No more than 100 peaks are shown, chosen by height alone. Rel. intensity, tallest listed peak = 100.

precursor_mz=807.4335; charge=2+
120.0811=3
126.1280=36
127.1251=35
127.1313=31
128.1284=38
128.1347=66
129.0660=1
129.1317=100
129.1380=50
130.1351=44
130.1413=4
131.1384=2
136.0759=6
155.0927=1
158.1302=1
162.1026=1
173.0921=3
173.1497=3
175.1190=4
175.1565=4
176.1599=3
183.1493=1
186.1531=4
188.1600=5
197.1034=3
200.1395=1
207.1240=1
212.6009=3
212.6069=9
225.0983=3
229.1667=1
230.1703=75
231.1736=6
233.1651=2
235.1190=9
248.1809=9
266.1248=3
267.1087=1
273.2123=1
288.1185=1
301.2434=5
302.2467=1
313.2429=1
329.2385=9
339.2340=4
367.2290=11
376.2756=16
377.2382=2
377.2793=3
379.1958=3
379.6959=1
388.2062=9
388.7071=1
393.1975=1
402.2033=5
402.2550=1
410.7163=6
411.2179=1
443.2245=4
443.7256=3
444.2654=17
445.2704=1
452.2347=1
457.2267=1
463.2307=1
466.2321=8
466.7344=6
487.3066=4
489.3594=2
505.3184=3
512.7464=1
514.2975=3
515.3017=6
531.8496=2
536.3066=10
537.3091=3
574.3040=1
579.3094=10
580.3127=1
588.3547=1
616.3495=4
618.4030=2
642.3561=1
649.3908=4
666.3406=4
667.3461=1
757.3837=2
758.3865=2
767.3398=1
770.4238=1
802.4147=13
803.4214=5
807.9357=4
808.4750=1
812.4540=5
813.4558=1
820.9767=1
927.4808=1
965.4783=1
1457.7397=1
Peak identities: y1 +K[TMT6plex] (376.28), y2 +C[Carbamidomethyl] (536.31), y3 +I (649.39), y4 +Y (812.45), y5 +D (927.48), b1 +[TMT6plex]-V (329.24), b2 +D (444.27), b3 +A (515.30), b4 +T (616.35), b6 +AD (802.41), b7 +Y (965.48), a1 (301.24), a3 (487.31), a4 (588.35), internal DAT (288.12), immonium Y (136.08), tag ion (230.17), tag reporter (126.13), tag reporter (127.13), tag reporter (127.13), tag reporter (128.13), tag reporter (128.13), tag reporter (129.13), tag reporter (129.14), tag reporter (130.14), tag reporter (130.14), tag reporter (131.14), tag ion iso1 (231.17), a1 iso1 (302.25), y1 iso1 (377.28), b2 iso1 (445.27), y2 iso1 (537.31), b6 iso1 (803.42), y4 iso1 (813.46)
Possible peptides:
1. [TMT6plex]-VDATADYIC[Carbamidomethyl]K[TMT6plex] (confidence 99%)
PTMs: a TMT 6/10/11-plex tag on the N-terminus, carbamidomethylation on C9 and a TMT 6/10/11-plex tag on K10
Precursor mass error: -0.7 ppm
Intensity explained: 75%
Protein match: ATP-citrate synthase (Acly, Q91V92)
Taxon: Mus musculus
Neutral mass: 1612.852 Da
Order taken from the database: none

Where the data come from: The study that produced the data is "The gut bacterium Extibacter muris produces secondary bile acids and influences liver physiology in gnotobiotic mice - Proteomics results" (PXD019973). The sample was obtained from Mus musculus. Sample conditions: material: liver. Digest: trypsin. Note that the instrument was Q Exactive HF.